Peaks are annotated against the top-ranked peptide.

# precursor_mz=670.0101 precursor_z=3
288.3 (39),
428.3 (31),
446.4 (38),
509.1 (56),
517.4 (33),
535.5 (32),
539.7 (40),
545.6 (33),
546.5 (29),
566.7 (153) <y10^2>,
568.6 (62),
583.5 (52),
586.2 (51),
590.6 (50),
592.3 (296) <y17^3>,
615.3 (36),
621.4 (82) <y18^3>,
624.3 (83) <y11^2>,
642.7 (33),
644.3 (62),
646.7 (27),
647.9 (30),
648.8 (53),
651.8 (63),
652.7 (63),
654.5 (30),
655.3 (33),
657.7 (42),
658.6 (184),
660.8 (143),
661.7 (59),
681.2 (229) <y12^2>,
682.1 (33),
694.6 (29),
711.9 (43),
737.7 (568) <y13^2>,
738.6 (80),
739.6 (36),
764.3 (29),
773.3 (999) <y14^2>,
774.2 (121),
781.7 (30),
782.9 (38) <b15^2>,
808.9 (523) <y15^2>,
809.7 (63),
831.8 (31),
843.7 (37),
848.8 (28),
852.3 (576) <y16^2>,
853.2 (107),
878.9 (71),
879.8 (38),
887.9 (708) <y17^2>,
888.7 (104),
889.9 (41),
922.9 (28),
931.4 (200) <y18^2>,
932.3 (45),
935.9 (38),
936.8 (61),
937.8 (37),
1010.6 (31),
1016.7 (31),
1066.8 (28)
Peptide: FSASAAINDGGWHHIVAVR [99%]
Backbone bonds with an ion: 10 of 18
Measured neutral mass: 2007.008 Da
Stretches of unproven order: G10-I15, V16-R19

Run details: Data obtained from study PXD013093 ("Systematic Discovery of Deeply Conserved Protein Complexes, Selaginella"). Material from Selaginella moellendorffii was analysed. Conditions of this sample: run type: fraction series; material: green tissue; extract: native protein extract, size exclusion chromatography; fraction: SEC fraction 23. The protease used was trypsin. Measured on Orbitrap Fusion Lumos. Fragment m/z values are accurate only to about 0.5.